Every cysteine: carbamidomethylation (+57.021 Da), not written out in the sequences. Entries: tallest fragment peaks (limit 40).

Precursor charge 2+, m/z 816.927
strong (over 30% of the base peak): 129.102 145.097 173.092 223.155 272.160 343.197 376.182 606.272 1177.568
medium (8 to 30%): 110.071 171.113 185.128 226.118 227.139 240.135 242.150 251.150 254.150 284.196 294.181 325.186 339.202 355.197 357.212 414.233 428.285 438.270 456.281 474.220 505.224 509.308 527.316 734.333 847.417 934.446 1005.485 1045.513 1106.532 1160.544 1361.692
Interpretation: TAVALATASLQTEKDN
Reliability: very strong, 99%
Alternatives: none close
Formula: C68H117N19O27; Matched intensity: 75%; Source protein: GA-binding protein alpha chain (GABPA, Q06546)
Explained peaks: 376.182 is y3 | 505.224 is y4 | 606.272 is y5 | 734.333 is y6 | 847.417 is y7 | 934.446 is y8 | 1005.485 is y9 | 1106.532 is y10 | 1177.568 is y11 | 1361.692 is y13 | 173.092 is b2 | 272.160 is b3 | 343.197 is b4 | 456.281 is b5 | 527.316 is b6 | 1160.544 is y11-NH3 | 254.150 is b3-H2O | 325.186 is b4-H2O | 438.270 is b5-H2O | 509.308 is b6-H2O | 145.097 is a2 | 428.285 is a5 | 171.113 is internal-AV | 185.128 is internal-AL | 242.150 is internal-LQ | 284.196 is internal-VAL | 357.212 is internal-ALAT | 474.220 is internal-TEKD

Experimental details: The sample was sourced from Homo sapiens. Sample details: clinical group: histologically normal; time: adult; material: B cells; extract: basic reversed-phase peptide fractionation; method: basic reversed-phase fractionation, LTQ Orbitrap Elite; fraction: 09. Fragmented by HCD.